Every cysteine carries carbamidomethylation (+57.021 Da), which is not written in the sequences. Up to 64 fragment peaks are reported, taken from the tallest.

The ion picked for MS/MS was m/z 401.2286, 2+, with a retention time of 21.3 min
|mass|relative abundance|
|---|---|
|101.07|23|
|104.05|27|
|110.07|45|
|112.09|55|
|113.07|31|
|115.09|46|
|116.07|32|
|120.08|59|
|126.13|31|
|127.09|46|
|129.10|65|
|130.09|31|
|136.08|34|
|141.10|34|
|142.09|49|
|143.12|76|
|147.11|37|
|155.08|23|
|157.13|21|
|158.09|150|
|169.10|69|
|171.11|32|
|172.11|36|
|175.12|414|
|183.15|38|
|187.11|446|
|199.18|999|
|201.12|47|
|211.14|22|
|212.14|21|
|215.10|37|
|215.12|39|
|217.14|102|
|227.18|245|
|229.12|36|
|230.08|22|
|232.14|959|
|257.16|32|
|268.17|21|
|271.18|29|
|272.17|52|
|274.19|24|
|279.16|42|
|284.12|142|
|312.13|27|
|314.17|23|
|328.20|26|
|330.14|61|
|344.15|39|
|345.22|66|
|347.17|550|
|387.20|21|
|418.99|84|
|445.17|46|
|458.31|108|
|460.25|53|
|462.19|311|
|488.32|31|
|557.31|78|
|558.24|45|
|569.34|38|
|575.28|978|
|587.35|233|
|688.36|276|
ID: LLLDDGR
Chance of being right: 0.99
Modifications: none; Formula: C34H60N10O12; Error: +4.3 ppm; Cleavages seen: 6 of 6
Peak assignments: a2 (199.18), y5 (575.28), y2 (232.14), y3 (347.17), y1 (175.12), y4 (462.19), y6 (688.36), b2 (227.18), y1-NH3 (158.09), y3-NH3 (330.14), immonium R-NH3 (112.09), LD-CO internal (201.12), y4-NH3 (445.17), y2-NH3 (215.12), LDD internal (344.15), LD internal (229.12)

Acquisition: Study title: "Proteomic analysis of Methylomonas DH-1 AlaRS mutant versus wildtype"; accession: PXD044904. The analysed material came from Methylomonas sp. Recorded for this sample: strain: DH-1; material: cells; medium: nitrate mineral salts medium with 20% methane. Proteolysis: trypsin. The measurements used Q Exactive Plus as the mass spectrometer and HCD for fragmentation.